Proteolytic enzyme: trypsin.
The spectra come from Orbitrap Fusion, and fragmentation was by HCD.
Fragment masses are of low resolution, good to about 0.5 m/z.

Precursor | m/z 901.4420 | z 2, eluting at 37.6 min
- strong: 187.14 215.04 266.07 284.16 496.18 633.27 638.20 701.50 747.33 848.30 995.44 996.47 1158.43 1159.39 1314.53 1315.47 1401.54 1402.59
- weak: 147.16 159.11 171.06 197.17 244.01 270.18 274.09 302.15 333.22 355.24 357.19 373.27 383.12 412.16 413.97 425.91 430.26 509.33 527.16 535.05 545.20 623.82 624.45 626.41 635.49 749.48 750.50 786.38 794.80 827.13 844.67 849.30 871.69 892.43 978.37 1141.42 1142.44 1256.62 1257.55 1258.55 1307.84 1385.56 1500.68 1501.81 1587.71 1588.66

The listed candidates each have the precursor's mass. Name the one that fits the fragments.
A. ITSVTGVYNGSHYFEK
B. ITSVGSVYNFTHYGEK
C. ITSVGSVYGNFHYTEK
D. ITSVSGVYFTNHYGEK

ITSVSGVYFTNHYGEK, labeled D. Matched b and y ions: 10 for A, 17 for B, 15 for C and 20 for D.

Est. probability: 99%
Peak annotations:
- 147.16: y1
- 187.14: a2
- 197.17: b2-18
- 215.04: b2
- 274.09: a3
- 284.16: b3-18
- 302.15: b3
- 333.22: y3
- 373.27: a4
- 383.12: b4-18
- 496.18: y4
- 527.16: b6-18
- 545.20: b6
- 626.41: b7-18
- 633.27: y5
- 701.50: y12^2
- 747.33: y6
- 794.80: y14^2
- 848.30: y7
- 892.43: p-18^2
- 978.37: y8-17
- 995.44: y8
- 996.47: y8 M+1
- 1141.42: y9-17
- 1142.44: y9-17 M+1
- 1158.43: y9
- 1159.39: y9 M+1
- 1257.55: y10
- 1258.55: y10 M+1
- 1314.53: y11
- 1315.47: y11 M+1
- 1401.54: y12
- 1402.59: y12 M+1
- 1500.68: y13
- 1501.81: y13 M+1
- 1587.71: y14
- 1588.66: y14 M+1